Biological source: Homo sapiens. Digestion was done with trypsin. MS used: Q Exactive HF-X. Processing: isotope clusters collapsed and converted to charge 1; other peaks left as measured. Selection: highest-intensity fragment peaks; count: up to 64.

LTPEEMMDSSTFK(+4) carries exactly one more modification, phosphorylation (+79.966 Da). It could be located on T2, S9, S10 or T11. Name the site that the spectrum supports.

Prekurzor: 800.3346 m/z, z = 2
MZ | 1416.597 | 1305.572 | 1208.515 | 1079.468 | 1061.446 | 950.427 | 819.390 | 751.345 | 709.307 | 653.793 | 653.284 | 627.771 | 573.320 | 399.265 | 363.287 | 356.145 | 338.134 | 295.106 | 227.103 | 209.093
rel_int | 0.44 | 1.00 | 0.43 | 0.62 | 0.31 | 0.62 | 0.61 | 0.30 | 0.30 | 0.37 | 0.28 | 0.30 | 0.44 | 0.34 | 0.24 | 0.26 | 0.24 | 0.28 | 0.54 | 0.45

The fragment evidence, y8 at 950.427, y9 at 1079.468 and y11 at 1305.572, agrees with T2 but not with S9. y8 at 950.427, y9 at 1079.468 and y11 at 1305.572 can be explained by T2 but not by S10. What is seen for y8 at 950.427, y9 at 1079.468 and y11 at 1305.572 fits T2 and does not fit T11. Modified at T2: LT(ph)PEEMMDSSTFK(+4).

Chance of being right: 99%
Ion assignments: y5 at 573.320 | y7 at 819.390 | y8 at 950.427 | y9 at 1079.468 | y10 at 1208.515 | y11 at 1305.572 | y11(2+) at 653.284 | b2 at 295.106 | y9-18 at 1061.446 | p-98(2+) at 751.345 | int PE-18 at 209.093 | int PE at 227.103 | int PEE-18 at 338.134 | int PEE at 356.145